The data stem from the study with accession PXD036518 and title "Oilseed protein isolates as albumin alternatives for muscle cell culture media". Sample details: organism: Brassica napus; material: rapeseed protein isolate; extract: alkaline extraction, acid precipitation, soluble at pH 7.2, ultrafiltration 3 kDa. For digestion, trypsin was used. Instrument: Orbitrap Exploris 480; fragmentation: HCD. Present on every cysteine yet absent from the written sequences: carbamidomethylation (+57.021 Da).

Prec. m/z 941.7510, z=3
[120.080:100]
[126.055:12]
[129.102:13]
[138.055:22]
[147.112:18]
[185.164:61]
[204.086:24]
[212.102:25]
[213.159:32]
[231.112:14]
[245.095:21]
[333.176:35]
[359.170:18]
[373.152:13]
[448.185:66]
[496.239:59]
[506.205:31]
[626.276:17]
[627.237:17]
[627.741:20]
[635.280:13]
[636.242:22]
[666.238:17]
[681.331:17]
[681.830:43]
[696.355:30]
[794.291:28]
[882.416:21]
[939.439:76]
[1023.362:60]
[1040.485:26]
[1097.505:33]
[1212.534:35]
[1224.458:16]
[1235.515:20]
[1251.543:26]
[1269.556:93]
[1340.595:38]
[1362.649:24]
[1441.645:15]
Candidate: VIPNFM[Oxidation]CQGGDFTAGN[Deamidated]GTGGESIYGEK (confidence 85%)
Mods: oxidation on M6 and deamidation on N16
Calculated monoisotopic mass: 2822.2164 Da
Precursor mass error: +5.2 ppm
Intensity explained: 69%
Cleavages seen: 14 of 26
From protein: Peptidyl-prolyl cis-trans isomerase (BnaC03g60160D, A0A078DMP0)
Taxon: Brassica napus
Fragment matches: 120.080 (Imm-F), 129.102 (y1-H2O), 147.112 (y1), 185.164 (a2), 212.102 (int(PN)), 213.159 (b2), 333.176 (y3), 359.170 (int(PNF)), 496.239 (y4), 506.205 (int(PNFM[Oxidation])), 626.276 (y13-H2O++), 635.280 (y13++), 666.238 (int(PNFM[Oxidation]C)), 696.355 (y6), 794.291 (int(PNFM[Oxidation]CQ)), 882.416 (y8), 939.439 (y9), 1040.485 (y10), 1097.505 (y11), 1212.534 (y12), 1235.515 (b11), 1251.543 (y13-H2O), 1269.556 (y13), 1340.595 (y14), 1441.645 (y15)